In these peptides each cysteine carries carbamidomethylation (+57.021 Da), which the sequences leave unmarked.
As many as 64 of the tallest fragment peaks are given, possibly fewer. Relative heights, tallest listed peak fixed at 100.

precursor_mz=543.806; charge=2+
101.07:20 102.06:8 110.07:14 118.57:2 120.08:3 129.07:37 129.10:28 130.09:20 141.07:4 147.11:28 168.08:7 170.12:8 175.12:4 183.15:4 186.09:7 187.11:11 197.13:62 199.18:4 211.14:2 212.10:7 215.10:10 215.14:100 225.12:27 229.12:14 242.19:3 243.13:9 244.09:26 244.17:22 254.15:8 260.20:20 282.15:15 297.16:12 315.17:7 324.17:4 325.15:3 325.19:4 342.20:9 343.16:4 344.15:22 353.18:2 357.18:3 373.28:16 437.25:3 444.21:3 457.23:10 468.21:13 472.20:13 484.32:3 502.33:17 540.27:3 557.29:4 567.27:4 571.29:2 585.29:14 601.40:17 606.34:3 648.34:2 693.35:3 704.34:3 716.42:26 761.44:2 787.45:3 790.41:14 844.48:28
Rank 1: EIGADVELLK
Confidence: confident, 99%
Modifications: none
Formula: C48H83N11O17
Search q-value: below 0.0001
Source protein: Probable pyridoxal 5'-phosphate synthase subunit pdx-1 (pdx-1, Q9C1K6)
Residues the ladder does not order: E1-I2
Peak labels: 147.11 -> y1+, 260.20 -> y2+, 373.28 -> y3+, 502.33 -> y4+, 601.40 -> y5+, 716.42 -> y6+, 787.45 -> y7+, 844.48 -> y8+, 243.13 -> b2+, 585.29 -> b6+, 129.10 -> y1-H2O+, 130.09 -> y1-NH3+, 242.19 -> y2-H2O+, 484.32 -> y4-H2O+, 225.12 -> b2-H2O+, 282.15 -> b3-H2O+, 353.18 -> b4-H2O+, 468.21 -> b5-H2O+, 567.27 -> b6-H2O+, 102.06 -> a1+, 215.14 -> a2+, 557.29 -> a6+, 101.07 -> int GA-CO, 129.07 -> int GA, 187.11 -> int DV-CO, 215.10 -> int DV, 229.12 -> int VE, 244.09 -> int GAD, 342.20 -> int VEL, 343.16 -> int GADV, 344.15 -> int DVE, 357.18 -> int IGAD, 457.23 -> int DVEL

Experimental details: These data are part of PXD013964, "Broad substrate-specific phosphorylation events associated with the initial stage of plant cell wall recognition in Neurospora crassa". Sample source (organism): Neurospora crassa. Recorded for this sample: strain: FGSC 2489; genotype: wild type; medium: Vogel's salts, pre-grown on 2% sucrose; treatment: cellobiose; dose: 0.5%; time: 2 minute. Enzyme used for proteolysis: trypsin. MS/MS acquired on Q Exactive.